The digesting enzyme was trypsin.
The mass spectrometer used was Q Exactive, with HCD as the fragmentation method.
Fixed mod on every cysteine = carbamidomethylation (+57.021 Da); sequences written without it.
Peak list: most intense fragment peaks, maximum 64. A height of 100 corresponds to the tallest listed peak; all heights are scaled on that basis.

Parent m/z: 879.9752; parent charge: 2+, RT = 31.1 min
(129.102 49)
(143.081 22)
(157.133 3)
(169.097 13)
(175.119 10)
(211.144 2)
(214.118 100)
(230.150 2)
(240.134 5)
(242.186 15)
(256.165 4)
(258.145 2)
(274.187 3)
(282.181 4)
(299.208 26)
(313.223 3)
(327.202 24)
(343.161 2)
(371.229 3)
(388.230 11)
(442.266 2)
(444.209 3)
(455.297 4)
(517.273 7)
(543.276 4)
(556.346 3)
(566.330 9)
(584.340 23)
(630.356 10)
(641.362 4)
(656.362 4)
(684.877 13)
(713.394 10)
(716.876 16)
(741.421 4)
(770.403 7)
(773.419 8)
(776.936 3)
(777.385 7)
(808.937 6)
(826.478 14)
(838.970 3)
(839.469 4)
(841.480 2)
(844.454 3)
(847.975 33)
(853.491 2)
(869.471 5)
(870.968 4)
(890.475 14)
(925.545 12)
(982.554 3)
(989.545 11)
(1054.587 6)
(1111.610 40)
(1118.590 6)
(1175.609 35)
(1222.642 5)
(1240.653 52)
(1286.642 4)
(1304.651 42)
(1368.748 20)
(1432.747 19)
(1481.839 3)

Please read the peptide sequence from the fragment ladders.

With m/z 879.9752 and charge 2+, the precursor has a neutral mass of 1757.936 Da.

y series read C-terminus first; origin at water plus a proton (19.018):
y1 175.119: +156.101 = R
y2 274.187: +99.068 = V
y3 388.230: +114.043 = N
y4 517.273: +129.043 = E
y5 630.356: +113.083 = L/I
y6 777.385: +147.029 = M(+15.99)
y7 890.475: +113.090 = L/I
y8 989.545: +99.070 = V
y9 1118.590: +129.045 = E
y10 1175.609: +57.019 = G
y11 1304.651: +129.042 = E
y12 1432.747: +128.096 = K
What remains between the final y ion and the whole peptide (MH+)? 326.20 = unidentified residues

The b ions, taken from the N-terminus, build up from a proton (1.007):
b2 143.081: +142.074 = a gap consistent with A + A
b3 214.118: +71.037 = A
b4 327.202: +113.084 = L/I
b5 455.297: +128.095 = K
b6 584.340: +129.043 = E
b7 641.362: +57.022 = G
b8 770.403: +129.041 = E
b9 869.471: +99.068 = V
b10 982.554: +113.083 = L/I

Result: [142.074]ALKEGEVLM[Oxidation]LENVR, incomplete where a mass is shown. Any L could be I.

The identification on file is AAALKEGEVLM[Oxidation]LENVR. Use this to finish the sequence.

142.074: AA, 142.074 by calculation
Its calculated mass is 1757.935 Da, and the precursor gives 1757.936.

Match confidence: firm
Peak identities: 143.081 [b2] | 175.119 [y1] | 214.118 [b3] | 230.150 [int KE-CO] | 240.134 [int KE-H2O] | 242.186 [int LK] | 256.165 [int AAL] | 258.145 [int KE] | 274.187 [y2] | 299.208 [a4] | 313.223 [int ALK] | 327.202 [b4] | 343.161 [int ENV] | 371.229 [int LKE] | 388.230 [y3] | 442.266 [int ALKE] | 444.209 [int KEGE] | 455.297 [b5] | 517.273 [y4] | 556.346 [a6] | 566.330 [b6-H2O] | 584.340 [b6] | 630.356 [y5] | 641.362 [b7] | 684.877 [y12-CH4SO 2+] | 713.394 [y6-CH4SO] | 716.876 [y12 2+] | 741.421 [y13-CH4SO 2+] | 770.403 [b8] | 773.419 [y13 2+] | 776.936 [y14-CH4SO 2+] | 777.385 [y6] | 808.937 [y14 2+] | 826.478 [y7-CH4SO] | 841.480 [a9] | 844.454 [y15 2+] | 847.975 [precursor-CH4SO 2+] | 869.471 [b9] | 870.968 [precursor-H2O 2+] | 890.475 [y7] | 925.545 [y8-CH4SO] | 982.554 [b10] | 989.545 [y8] | 1054.587 [y9-CH4SO] | 1111.610 [y10-CH4SO] | 1118.590 [y9] | 1175.609 [y10] | 1240.653 [y11-CH4SO] | 1286.642 [y11-H2O] | 1304.651 [y11] | 1368.748 [y12-CH4SO] | 1432.747 [y12] | 1481.839 [y13-CH4SO]